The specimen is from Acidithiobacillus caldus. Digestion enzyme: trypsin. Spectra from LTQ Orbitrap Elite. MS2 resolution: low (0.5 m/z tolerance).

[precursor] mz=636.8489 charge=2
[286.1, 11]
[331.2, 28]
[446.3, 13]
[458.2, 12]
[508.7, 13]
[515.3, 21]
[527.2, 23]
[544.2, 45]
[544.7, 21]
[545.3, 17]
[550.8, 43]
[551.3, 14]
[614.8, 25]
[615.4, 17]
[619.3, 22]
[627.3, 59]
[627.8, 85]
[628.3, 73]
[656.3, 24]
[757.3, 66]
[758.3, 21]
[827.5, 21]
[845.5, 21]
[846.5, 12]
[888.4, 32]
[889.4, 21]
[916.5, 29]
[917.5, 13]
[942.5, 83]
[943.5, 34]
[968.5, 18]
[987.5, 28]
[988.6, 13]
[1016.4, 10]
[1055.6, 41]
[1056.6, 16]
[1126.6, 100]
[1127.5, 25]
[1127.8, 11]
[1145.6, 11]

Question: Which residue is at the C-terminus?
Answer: Lysine, i.e. K.

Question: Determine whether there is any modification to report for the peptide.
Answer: No modifications to list.

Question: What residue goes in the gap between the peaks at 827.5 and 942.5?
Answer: The peaks are 115.0 apart, matching aspartate (D) with residue mass 115.0.

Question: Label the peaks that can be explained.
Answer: 331.2: y3 | 446.3: y4 | 845.5: y7 | 916.5: y8 | 987.5: y9 | 550.8: y10++ | 286.1: b3 | 827.5: b8 | 942.5: b9 | 1055.6: b10 | 1126.6: b11 | 627.8: parent-H2O++ | 846.5: y7 isotope | 917.5: y8 isotope | 943.5: b9 isotope | 988.6: y9 isotope | 1056.6: b10 isotope | 1127.5: b11 isotope

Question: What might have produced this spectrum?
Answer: TALAANREDLAK
Confidence in the match: 0.99

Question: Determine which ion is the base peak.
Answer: At m/z 1126.6 the ion is b11, which denotes the first 11 residues (TALAANREDLA), charge 1+.

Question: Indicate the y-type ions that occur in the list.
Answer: y3, y4, y7, y8, y9 and y10.